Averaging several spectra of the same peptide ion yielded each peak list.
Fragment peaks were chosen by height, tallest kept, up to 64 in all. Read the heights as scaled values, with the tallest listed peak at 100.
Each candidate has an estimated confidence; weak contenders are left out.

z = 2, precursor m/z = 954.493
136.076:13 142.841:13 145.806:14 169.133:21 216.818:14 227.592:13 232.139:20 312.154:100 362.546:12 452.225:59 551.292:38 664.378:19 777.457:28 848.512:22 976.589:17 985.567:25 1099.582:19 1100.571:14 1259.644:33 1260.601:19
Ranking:
1. Q(pyro)IPVDIC(cam)NHALLVGYGR: very strong, 99%
Elemental formula: C85H134N24O24S | Monoisotopic mass: 1906.9724 Da | Share of listed intensity explained: 76%
Ions assigned:
mz,ion
312.154,internal-PVD
452.225,y(4)
551.292,y(5)
1259.644,y(11)
777.457,y(7)
985.567,y(9)
848.512,y(8)
232.139,y(2)
1099.582,y(10)
664.378,y(6)
1100.571,y(10) M+1
136.076,imm(Y)

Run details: The biological source of the sample is Escherichia coli. Acquired with HCD fragmentation.